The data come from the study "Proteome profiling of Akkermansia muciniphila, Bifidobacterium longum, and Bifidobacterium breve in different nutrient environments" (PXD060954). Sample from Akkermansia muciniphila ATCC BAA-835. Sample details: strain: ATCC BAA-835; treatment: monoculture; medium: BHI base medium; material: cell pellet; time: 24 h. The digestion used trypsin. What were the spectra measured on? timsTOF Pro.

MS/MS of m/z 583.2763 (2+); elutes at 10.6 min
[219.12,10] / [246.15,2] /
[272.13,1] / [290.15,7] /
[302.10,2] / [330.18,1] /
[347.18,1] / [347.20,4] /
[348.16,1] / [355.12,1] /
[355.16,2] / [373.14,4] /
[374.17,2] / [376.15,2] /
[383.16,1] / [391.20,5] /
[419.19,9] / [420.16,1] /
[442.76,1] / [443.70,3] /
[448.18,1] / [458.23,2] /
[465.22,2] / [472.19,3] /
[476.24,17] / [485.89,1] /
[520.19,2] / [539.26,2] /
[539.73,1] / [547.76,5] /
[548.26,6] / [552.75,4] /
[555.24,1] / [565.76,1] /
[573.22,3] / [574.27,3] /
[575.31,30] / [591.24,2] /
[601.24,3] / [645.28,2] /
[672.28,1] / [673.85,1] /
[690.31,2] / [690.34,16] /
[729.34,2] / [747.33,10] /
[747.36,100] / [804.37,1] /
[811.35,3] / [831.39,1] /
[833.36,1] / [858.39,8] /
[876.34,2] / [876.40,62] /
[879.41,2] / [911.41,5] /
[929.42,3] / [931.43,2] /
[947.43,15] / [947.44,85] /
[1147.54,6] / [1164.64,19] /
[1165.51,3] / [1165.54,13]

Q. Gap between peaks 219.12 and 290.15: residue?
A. The two peaks differ by 71.03; this matches alanine (A), residue mass 71.04.

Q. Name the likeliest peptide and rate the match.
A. AFAEGDVETAR
ID confidence: 0.99

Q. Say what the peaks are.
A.
b2: 219.12
y2: 246.15
b3: 290.15
y3-NH3: 330.18
y3: 347.20
internal-AEGD: 373.14
b4: 419.19
y4-H2O: 458.23
y9-H2O^2: 465.22
y4: 476.24
y10^2: 547.76
y10^2 isotope: 548.26
b6-H2O: 573.22
parent-H2O^2: 574.27
y5: 575.31
b6: 591.24
b7: 690.31
y6: 690.34
y7: 747.36
y8-H2O: 858.39
y8: 876.40
y9-H2O: 929.42
y9: 947.44
parent: 1165.54

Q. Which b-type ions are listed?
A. b2, b3, b4, b6 and b7.

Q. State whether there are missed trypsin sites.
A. Zero.

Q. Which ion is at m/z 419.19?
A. Assignment for m/z 419.19: b4, i.e. the first 4 residues (AFAE), charge 1+.